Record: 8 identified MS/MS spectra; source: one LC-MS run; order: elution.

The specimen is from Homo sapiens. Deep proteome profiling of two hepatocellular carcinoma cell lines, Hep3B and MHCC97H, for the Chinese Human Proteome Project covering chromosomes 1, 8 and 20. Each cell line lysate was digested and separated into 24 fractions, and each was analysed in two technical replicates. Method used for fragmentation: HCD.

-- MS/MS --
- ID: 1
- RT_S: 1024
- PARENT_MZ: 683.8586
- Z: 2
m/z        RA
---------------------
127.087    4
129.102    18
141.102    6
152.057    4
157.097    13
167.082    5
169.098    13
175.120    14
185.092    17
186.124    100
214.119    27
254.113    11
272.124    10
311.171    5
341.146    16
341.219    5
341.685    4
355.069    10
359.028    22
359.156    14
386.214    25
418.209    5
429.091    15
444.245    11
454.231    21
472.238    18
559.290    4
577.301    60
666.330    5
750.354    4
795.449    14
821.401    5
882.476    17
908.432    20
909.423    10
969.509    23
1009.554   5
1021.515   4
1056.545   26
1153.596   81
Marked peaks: 175.12 y(1), 386.21 y(3), 341.69 y(6)²⁺, 795.45 y(7), 882.48 y(8), 969.51 y(9), 1056.55 y(10), 1153.60 y(11), 577.30 y(11)²⁺, 214.12 b(2), 311.17 b(3), 186.12 a(2), 141.10 int(PA-CO), 157.10 int(PS-CO), 167.08 int(PS-H2O), 169.10 int(PA), 185.09 int(PS), 254.11 int(PSS-H2O), 272.12 int(PSS), 359.16 int(PSSS), 472.24 int(PSSSL)
Suggested sequence: NVPSSSLPAQPNR, probability 99%

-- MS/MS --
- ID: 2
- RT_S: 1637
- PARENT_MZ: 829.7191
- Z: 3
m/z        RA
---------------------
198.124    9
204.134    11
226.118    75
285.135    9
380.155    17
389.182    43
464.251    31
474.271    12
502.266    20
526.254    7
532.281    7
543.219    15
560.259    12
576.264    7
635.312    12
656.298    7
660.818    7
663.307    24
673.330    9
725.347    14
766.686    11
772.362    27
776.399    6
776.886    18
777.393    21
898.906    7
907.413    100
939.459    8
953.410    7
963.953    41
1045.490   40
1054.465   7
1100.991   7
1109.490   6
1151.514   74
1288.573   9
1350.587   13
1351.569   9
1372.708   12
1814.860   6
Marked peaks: 204.13 y(2), 464.25 y(4), 953.41 y(9), 1054.47 y(10), 1151.51 y(11), 576.26 y(11)²⁺, 1288.57 y(12), 907.41 y(17)²⁺, 963.95 y(18)²⁺, 1045.49 y(19)²⁺, 772.36 y(21)³⁺, 673.33 b(6), 898.91 y(17)-NH3²⁺, 380.16 b(4)-NH3, 543.22 b(5)-NH3, 656.30 b(6)-NH3, 198.12 int(PQ-CO), 226.12 int(PQ), 389.18 int(PQY), 502.27 int(PQYL), 526.25 int(PLDEA), 663.31 int(PLDEAH)
Suggested sequence: GNPQYLPLDEAHPTGGC[Carbamidomethyl]TNPYGK isolated at M+1, probability 90%

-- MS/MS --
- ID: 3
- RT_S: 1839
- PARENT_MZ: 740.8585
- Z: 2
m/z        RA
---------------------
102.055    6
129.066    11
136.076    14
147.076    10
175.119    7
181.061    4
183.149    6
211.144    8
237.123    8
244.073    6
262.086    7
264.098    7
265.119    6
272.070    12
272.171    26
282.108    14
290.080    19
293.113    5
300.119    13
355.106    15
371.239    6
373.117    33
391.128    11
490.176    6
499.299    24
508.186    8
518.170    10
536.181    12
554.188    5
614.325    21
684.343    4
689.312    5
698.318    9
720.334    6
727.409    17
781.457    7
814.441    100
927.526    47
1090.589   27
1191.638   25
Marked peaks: 175.12 y(1), 272.17 y(2), 371.24 y(3), 499.30 y(4), 614.33 y(5), 727.41 y(6), 814.44 y(7), 927.53 y(8), 1090.59 y(9), 1191.64 y(10), 290.08 b(2), 391.13 b(3), 554.19 b(4), 272.07 b(2)-H2O, 373.12 b(3)-H2O, 536.18 b(4)-H2O, 102.06 a(1), 262.09 a(2), 237.12 int(TY-CO), 265.12 int(TY), 136.08 imm. Y
Suggested sequence: EC[Carbamidomethyl]TYISIDQVPR, probability 99%

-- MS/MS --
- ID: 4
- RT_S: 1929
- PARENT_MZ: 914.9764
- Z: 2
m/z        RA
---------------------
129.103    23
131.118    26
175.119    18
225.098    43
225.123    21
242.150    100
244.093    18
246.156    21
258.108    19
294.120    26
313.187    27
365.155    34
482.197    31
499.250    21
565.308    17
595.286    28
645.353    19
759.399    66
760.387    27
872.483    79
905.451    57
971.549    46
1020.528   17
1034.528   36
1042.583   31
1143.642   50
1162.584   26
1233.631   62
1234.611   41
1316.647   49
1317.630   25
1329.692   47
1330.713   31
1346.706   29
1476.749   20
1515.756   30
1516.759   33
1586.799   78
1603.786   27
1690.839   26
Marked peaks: 645.35 y(5), 759.40 y(6), 872.48 y(7), 971.55 y(8), 1042.58 y(9), 1143.64 y(10), 1329.69 y(12), 1515.76 y(14), 1586.80 y(15), 242.15 b(2), 313.19 b(3), 499.25 b(5), 129.10 y(1)-H2O, 225.12 b(2)-NH3, 244.09 int(GEG), 258.11 int(QE), 1516.76 y(14) 13C
Suggested sequence: IQAGEGETAVLNQLQEK isolated at M+1, probability 90%

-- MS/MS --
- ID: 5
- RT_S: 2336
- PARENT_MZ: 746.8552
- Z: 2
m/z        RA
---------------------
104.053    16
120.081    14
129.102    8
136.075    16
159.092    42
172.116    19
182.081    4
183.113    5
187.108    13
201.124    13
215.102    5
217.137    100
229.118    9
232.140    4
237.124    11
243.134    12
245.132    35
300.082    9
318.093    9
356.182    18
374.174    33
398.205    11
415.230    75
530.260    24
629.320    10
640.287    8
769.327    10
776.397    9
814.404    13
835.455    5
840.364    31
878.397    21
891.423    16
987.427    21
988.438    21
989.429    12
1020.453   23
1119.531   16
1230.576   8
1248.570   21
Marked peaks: 415.23 y(4), 530.26 y(5), 629.32 y(6), 776.40 y(7), 891.42 y(8), 1020.45 y(9), 1119.53 y(10), 1248.57 y(11), 245.13 b(2), 374.17 b(3), 129.10 y(1)-H2O, 187.11 y(2)-NH3, 398.21 y(4)-NH3, 1230.58 y(11)-H2O, 217.14 a(2), 201.12 int(EV-CO), 215.10 int(VD), 229.12 int(EV), 243.13 int(IE), 104.05 imm. M, 120.08 imm. F
Suggested sequence: MIEVEDFVDPNGK, probability 99%

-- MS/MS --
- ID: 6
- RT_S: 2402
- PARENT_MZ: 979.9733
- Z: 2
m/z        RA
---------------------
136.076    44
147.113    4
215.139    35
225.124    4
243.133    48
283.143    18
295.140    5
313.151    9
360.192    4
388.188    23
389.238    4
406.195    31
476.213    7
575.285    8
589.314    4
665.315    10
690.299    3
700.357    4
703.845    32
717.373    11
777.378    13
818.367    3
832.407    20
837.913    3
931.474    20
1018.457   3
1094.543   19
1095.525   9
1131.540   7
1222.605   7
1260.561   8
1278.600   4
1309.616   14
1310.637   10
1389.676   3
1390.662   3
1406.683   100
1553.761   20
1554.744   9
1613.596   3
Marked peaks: 147.11 y(1), 389.24 y(3), 589.31 y(5), 717.37 y(6), 832.41 y(7), 931.47 y(8), 1094.54 y(9), 1222.61 y(10), 1309.62 y(11), 1406.68 y(12), 703.85 y(12)²⁺, 1553.76 y(13), 777.38 y(13)²⁺, 243.13 b(2), 406.20 b(3), 700.36 y(6)-NH3, 1389.68 y(12)-NH3, 225.12 b(2)-H2O, 388.19 b(3)-H2O, 215.14 a(2), 295.14 int(PSQ-H2O), 313.15 int(PSQ), 476.21 int(PSQY), 575.29 int(PSQYV), 136.08 imm. Y
Suggested sequence: EIYFPSQYVDQAELEK, probability 99%

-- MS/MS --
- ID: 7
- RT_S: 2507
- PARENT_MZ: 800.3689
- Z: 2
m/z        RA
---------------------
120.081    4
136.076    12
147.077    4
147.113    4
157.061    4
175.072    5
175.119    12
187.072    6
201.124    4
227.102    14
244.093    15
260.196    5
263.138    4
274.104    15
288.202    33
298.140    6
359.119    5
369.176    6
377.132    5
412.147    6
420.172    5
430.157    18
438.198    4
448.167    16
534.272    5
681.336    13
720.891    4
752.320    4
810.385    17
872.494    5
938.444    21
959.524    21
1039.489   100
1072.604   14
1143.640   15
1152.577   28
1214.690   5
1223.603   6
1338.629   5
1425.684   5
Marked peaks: 175.12 y(1), 288.20 y(2), 534.27 y(4), 681.34 y(5), 810.39 y(6), 938.44 y(7), 1039.49 y(8), 1152.58 y(9), 1223.60 y(10), 1338.63 y(11), 1425.68 y(12), 175.07 b(2), 377.13 b(4), 448.17 b(5), 157.06 b(2)-H2O, 244.09 b(3)-H2O, 359.12 b(4)-H2O, 430.16 b(5)-H2O, 147.08 a(2), 420.17 a(5), 187.07 int(DA), 274.10 int(SDA), 120.08 imm. F
Suggested sequence: SSSDAITQEFMDLR, probability 99%

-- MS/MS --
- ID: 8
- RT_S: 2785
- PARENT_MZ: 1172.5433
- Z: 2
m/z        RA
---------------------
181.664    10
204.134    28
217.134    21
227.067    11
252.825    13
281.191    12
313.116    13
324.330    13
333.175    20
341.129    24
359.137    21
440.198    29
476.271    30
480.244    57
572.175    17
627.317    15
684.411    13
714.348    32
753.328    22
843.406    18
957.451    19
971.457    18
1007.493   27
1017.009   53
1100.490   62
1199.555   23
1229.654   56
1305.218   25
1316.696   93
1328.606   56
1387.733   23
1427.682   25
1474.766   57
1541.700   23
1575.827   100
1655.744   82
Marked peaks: 204.13 y(2), 333.18 y(3), 480.24 y(4), 627.32 y(5), 714.35 y(6), 971.46 y(8), 1100.49 y(9), 1199.56 y(10), 1328.61 y(11), 1427.68 y(12), 1541.70 y(13), 1655.74 y(14), 227.07 b(2)-NH3, 313.12 b(3)-H2O
Suggested sequence: ENSPFLNNVEVEQESFFEGK isolated at M+1, probability 90%